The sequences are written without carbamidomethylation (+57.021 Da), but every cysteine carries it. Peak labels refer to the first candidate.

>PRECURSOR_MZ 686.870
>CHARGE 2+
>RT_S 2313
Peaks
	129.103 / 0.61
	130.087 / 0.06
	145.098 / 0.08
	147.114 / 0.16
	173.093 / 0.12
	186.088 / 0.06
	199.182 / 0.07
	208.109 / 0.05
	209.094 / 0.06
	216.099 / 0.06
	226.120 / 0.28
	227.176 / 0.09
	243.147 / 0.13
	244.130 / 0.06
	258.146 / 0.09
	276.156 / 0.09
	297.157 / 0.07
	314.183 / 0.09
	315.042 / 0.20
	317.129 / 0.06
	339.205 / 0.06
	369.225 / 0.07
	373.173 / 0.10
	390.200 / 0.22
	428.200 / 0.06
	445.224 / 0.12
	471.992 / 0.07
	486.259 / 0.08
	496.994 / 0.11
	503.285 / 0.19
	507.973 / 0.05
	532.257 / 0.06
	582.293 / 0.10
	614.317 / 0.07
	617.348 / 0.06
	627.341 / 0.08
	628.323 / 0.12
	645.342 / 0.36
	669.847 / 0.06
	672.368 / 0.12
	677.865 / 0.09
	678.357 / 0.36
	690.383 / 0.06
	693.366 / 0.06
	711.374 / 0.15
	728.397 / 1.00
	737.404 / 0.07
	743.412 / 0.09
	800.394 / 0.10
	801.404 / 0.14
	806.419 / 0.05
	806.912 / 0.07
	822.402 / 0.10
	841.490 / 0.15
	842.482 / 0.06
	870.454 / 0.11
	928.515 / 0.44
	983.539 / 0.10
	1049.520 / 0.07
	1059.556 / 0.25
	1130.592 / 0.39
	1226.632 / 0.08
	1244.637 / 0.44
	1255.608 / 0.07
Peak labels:
y6: 728.40
y1-H2O: 129.10
y11: 1244.64
y8: 928.52
y10: 1130.59
b6: 645.34
precursor-NH3^2+: 678.36
b2-NH3: 226.12
y9: 1059.56
y3: 390.20
y4: 503.29
y1: 147.11
y6-NH3: 711.37
y7: 841.49
b2: 243.15
b4: 445.22
b8: 870.45
b9: 983.54
y3-NH3: 373.17
internal PQLNE: 582.29
precursor-H2O^2+: 677.87
y2: 276.16
b3: 314.18
y2-H2O: 258.15
b11: 1226.63
y4-NH3: 486.26
y5-NH3: 614.32
b3-NH3: 297.16
y1-NH3: 130.09
b4-NH3: 428.20
internal LPQ: 339.21
b5: 532.26
internal NA: 186.09
internal NAM: 317.13
a6: 617.35
Best match: KNAMSLPQLNEK (high)
Mods: none
Elemental formula: C58H101N17O19S
Calculated mass: 1371.7180 Da
Matched intensity: 74%
From protein: Cdc42 effector protein 4 (CDC42EP4, Q9H3Q1)
Protein positions: 114-125
Protein's organism: Homo sapiens
Observed mass: 1371.725 Da
Residues the ladder does not order: P7-Q8

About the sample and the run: The material is from Homo sapiens. The spectra were recorded with HCD fragmentation.